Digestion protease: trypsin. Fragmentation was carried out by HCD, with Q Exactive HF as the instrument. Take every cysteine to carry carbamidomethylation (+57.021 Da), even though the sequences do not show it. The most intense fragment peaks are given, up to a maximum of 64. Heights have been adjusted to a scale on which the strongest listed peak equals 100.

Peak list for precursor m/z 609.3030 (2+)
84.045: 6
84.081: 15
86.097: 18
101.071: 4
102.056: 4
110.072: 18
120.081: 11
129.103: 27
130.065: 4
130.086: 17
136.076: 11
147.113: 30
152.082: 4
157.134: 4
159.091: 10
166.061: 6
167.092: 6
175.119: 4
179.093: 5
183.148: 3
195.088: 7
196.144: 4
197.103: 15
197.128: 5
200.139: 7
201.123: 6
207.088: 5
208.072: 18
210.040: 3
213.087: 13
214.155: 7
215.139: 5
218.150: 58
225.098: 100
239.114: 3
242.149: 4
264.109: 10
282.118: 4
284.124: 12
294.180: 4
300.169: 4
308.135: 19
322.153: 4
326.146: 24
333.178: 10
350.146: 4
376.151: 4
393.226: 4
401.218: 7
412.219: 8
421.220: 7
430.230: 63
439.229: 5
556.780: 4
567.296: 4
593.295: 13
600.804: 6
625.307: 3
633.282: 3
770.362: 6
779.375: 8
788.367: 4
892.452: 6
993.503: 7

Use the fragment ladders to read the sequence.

The neutral mass of the precursor (m/z 609.3030, 2+) is 1216.591 Da.

With water plus a proton (19.018) as the starting point, the y ladder from the C-terminus reads:
y1 147.113: +128.095 = K
y2 218.150: +71.037 = A
y3 333.178: +115.028 = D
y4 430.230: +97.052 = P
y5 593.295: +163.065 = Y
y6 779.375: +186.080 = W
y7 892.452: +113.077 = L/I
y8 993.503: +101.051 = T
Gap from the last y ion to MH+: 224.10 = a gap (could be H + S, in either order)

Stepping through the b ions from the N-terminus, beginning from a proton (1.007):
b2 225.098: +224.091 = a gap (could be H + S, in either order)
b3 326.146: +101.048 = T
b4 439.229: +113.083 = L/I
b5 625.307: +186.078 = W
b6 788.367: +163.060 = Y

These steps get as far as <gap 224.091>TLWYPDAK, leaving the gaps open. L = Leu or Ile.

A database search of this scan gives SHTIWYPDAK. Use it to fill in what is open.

The gap of 224.091 is SH, calculated 224.091.
Calculated mass 1216.588 Da; observed 1216.591 Da.

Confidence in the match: 0.99
Identified fragments: 147.113 [y1] | 218.150 [y2] | 333.178 [y3] | 430.230 [y4] | 593.295 [y5] | 779.375 [y6] | 892.452 [y7] | 993.503 [y8] | 225.098 [b2] | 326.146 [b3] | 439.229 [b4] | 625.307 [b5] | 788.367 [b6] | 129.103 [y1-H2O] | 130.086 [y1-NH3] | 200.139 [y2-H2O] | 201.123 [y2-NH3] | 412.219 [y4-H2O] | 556.780 [y9-H2O^2] | 207.088 [b2-H2O] | 308.135 [b3-H2O] | 421.220 [b4-H2O] | 770.362 [b6-H2O] | 197.103 [a2] | 197.128 [int TI-H2O] | 213.087 [int PD] | 215.139 [int TI] | 239.114 [int HT] | 284.124 [int PDA] | 300.169 [int IW] | 376.151 [int YPD] | 401.218 [int TIW] | 84.081 [immonium K-NH3] | 86.097 [immonium L/I] | 110.072 [immonium H] | 136.076 [immonium Y] | 159.091 [immonium W]